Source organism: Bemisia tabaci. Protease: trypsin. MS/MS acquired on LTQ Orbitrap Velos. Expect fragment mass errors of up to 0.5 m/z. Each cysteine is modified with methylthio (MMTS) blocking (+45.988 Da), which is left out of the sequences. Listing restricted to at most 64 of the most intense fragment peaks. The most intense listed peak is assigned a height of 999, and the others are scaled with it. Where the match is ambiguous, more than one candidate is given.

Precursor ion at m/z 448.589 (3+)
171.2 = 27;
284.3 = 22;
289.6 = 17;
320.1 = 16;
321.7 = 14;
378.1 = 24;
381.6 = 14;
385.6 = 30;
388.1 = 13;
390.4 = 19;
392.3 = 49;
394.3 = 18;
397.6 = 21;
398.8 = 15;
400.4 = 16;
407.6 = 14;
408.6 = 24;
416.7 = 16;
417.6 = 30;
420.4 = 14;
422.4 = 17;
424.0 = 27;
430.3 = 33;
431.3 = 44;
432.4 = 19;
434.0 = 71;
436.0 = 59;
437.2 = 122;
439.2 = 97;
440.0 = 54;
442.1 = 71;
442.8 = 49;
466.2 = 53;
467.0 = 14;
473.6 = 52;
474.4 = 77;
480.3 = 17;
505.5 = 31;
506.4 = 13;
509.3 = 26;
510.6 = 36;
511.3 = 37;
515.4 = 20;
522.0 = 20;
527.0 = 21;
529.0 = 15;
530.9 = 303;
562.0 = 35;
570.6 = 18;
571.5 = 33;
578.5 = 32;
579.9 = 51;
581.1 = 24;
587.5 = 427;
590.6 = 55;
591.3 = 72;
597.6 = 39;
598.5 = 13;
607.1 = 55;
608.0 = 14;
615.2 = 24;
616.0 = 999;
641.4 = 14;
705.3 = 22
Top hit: IGIINKDSLNEK
Chance of being right: 99%
Alternatives: none
Modifications: none
Calculated monoisotopic mass: 1342.7456 Da
Bond coverage: 6 of 11
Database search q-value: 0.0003
Protein match: proteasome endopeptidase complex (BEMITA_LOCUS9357, A0A9P0AFF2)
Location: 207-218
Order taken from the database: D7-K12
Matched peaks:
* 705.3 = y6
* 474.4 = y8²⁺
* 530.9 = y9²⁺
* 587.5 = y10²⁺
* 616.0 = y11²⁺
* 171.2 = b2
* 284.3 = b3
* 511.3 = b5